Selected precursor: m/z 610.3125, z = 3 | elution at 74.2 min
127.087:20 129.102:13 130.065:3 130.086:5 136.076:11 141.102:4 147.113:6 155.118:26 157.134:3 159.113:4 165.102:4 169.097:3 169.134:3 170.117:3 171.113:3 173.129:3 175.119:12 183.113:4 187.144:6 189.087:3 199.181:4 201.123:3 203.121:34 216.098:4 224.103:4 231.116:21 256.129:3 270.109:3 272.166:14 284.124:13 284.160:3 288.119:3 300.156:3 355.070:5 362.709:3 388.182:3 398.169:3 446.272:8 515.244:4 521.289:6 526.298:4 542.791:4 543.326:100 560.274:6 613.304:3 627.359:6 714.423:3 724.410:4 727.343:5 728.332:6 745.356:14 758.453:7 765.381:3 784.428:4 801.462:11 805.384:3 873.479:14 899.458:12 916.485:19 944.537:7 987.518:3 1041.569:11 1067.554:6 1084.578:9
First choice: VMLGETNPADSK[Carbamyl]PGTIR
Confidence: fairly confident, 90%
Modified residues: carbamylation on K12
Formula: C76H129N23O27S
Calculated mass: 1827.9149 Da
Precursor error: +0.4 ppm
Explained intensity: 61%
Neutral mass: 1827.916 Da
Order not shown by the fragments: V1-M2, L3-N7, G14-I16
Peaks accounted for: internal PA-CO (141.102), internal PA (169.097), internal LG (171.113), y1 (175.119), a2 (203.121), internal TN (216.098), b2 (231.116), internal PGT (256.129), internal GET-H2O (270.109), y5^2 (272.166), internal PAD (284.124), internal GET (288.119), internal LGE (300.156), internal NPAD (398.169), y4 (446.272), y5-NH3 (526.298), y10^2 (542.791), y5 (543.326), b6-H2O (613.304), y6 (714.423), b7-H2O (727.343), b7-NH3 (728.332), b7 (745.356), y7-NH3 (784.428), y7 (801.462), y8-NH3 (899.458), y8 (916.485), y9 (987.518), y10-NH3 (1067.554), y10 (1084.578)

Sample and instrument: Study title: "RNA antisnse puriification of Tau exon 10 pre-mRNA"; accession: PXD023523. Material from Homo sapiens was analysed. Recorded for this sample: strain: SH-SY5Y; material: cells; genotype: stably expressing Tau minigene; treatment: Tau minigene pre-mRNA probe pull-down; extract: RNA antisense purification after UV crosslinking. The protease used was trypsin. Spectra were acquired by HCD fragmentation; the instrument was Q Exactive HF.